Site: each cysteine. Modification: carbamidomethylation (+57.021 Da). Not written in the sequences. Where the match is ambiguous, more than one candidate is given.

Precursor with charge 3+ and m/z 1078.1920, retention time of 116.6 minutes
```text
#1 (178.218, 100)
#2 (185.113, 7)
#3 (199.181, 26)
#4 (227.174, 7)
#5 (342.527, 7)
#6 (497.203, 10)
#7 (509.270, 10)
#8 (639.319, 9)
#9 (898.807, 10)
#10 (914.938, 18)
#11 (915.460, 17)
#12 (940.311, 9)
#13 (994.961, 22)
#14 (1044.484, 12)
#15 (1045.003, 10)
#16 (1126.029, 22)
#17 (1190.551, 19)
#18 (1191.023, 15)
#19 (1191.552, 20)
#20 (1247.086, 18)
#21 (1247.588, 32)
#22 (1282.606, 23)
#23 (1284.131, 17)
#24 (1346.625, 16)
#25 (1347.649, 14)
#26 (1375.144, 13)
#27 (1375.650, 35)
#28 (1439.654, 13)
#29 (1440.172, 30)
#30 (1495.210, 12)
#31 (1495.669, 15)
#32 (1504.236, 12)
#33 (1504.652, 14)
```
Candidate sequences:
1. LLQEGQALEYVCPSGFYPYPVQTRTCR - 99%
Mods: only the fixed ones | Chemical formula: C144H218N38O43S2 | Monoisotopic mass: 3231.5481 Da | Precursor error: +1.9 ppm | Cleavages seen: 13 of 26 | Residues the ladder does not order: P13-Y17, P18-Y19, P20-R27
Labelled peaks:
a2: 199.181
b2: 227.174
y8^2: 509.270
y10^2: 639.319
y15^2: 914.938
y16^2: 994.961
y17^2: 1044.484
y18^2: 1126.029
y19^2: 1190.551
y20^2: 1247.086
y20^2 13C: 1247.588
y21^2: 1282.606
y22^2: 1346.625
y23^2: 1375.144
y23^2 13C: 1375.650
y24^2: 1439.654
y25-NH3^2: 1495.210

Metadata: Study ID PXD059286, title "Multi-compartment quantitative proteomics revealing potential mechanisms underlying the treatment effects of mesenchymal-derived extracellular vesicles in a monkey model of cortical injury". Species sampled: Macaca mulatta. Sample details: material: depleted plasma; health: cortical injury of primary motor cortex; time: 14 days after injury (before second infusion). Proteins were cut into peptides with trypsin. These are HCD spectra acquired on Orbitrap Fusion Lumos.